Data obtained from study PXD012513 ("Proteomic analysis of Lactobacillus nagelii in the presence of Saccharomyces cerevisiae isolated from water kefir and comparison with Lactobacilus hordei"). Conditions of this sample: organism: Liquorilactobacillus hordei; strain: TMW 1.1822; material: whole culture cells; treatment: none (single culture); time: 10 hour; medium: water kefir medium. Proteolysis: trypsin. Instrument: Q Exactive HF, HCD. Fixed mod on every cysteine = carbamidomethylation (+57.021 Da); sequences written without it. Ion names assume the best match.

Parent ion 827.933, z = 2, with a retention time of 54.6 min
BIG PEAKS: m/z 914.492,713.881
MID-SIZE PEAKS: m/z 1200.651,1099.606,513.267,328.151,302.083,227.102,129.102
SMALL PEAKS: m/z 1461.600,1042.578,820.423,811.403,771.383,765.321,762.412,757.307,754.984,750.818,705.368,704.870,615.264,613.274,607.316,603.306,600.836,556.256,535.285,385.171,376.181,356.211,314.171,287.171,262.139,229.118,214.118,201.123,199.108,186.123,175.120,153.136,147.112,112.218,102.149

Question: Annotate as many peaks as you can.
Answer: y1 (147.11); y2 (262.14); y3 (376.18); y5 (603.31); y8 (914.49); y9 (1042.58); y10 (1099.61); y11 (1200.65); y11²⁺ (600.84); y13²⁺ (713.88); y14²⁺ (771.38); b2 (229.12); b5 (556.26); b6 (613.27); y1-H2O (129.10); y13-H2O²⁺ (704.87); y13-NH3²⁺ (705.37); b8-H2O (820.42); a2 (201.12); int. GK (186.12); int. PT (199.11); int. PE (227.10); int. TGK (287.17); int. PET (328.15); int. PETG (385.17); int. PETGK (513.27)

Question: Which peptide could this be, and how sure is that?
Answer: LDPETGKPTLNLNDK (prob. 99%)